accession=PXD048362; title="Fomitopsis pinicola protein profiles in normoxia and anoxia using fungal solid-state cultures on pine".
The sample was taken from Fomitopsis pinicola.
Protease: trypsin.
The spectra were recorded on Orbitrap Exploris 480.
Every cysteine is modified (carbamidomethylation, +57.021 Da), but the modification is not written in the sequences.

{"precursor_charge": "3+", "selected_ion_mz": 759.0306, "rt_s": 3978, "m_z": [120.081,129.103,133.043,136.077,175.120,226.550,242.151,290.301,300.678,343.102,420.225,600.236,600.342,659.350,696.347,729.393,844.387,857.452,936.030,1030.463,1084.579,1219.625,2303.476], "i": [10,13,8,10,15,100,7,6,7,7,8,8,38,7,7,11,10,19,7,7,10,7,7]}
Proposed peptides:
#1 EACWAISNATSGGLQEPSQIR | 90%
Molecular formula: C95H151N29O34S
Calculated monoisotopic mass: 2274.0699 Da
Explained intensity: 24%
Neutral mass: 2274.070 Da
Stretches of unproven order: E1-S11, G12-L14, P17-I20
Annotation: {"175.120": "y1", "300.678": "y5++", "729.393": "y6", "857.452": "y7", "1084.579": "y10", "420.225": "y7-H2O++", "133.043": "immonium C(cam)"}